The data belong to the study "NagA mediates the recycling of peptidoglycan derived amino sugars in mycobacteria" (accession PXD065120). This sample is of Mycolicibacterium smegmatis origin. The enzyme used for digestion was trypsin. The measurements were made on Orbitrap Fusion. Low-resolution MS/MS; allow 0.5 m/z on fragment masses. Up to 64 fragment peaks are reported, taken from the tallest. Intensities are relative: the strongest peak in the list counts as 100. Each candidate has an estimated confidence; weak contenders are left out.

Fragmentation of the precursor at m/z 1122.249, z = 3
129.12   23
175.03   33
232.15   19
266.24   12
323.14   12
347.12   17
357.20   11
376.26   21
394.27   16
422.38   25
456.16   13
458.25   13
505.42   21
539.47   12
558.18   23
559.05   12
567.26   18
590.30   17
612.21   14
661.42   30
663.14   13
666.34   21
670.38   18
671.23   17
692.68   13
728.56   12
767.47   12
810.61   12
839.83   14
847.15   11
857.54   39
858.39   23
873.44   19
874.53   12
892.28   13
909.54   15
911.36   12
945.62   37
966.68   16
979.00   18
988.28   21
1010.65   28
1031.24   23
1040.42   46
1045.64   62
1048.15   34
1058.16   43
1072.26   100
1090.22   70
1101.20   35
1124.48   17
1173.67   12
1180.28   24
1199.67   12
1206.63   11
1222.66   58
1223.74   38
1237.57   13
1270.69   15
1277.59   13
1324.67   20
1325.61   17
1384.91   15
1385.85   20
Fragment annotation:
- 129.12: b2++ or y1-H2O+
- 376.26: y3+
- 394.27: b4-NH3+
- 567.26: b6+
- 590.30: y5+
- 612.21: b13++
- 661.42: y6+
- 666.34: b7+
- 767.47: b8+
- 873.44: b19++
- 911.36: y8+ or y16++
- 1010.65: b11+
- 1048.15: b22++
- 1072.26: y20++
- 1173.67: y10+
- 1222.66: b13+
- 1223.74: b13+ iso1
- 1270.69: y11+
- 1384.91: y12+
Candidate sequences:
- KQGPGVVTAGDIVPPAGVTVHNPDM(ox)HIATLNDK (good, 90%)
PTMs: oxidation on M25 | Calculated mass: 3363.7245 Da | Matched intensity: 35% | Cleavages seen: 12 of 32 | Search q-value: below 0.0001 | Protein: DNA-directed RNA polymerase subunit alpha (rpoA, A0QSL8) | Organism: Mycolicibacterium smegmatis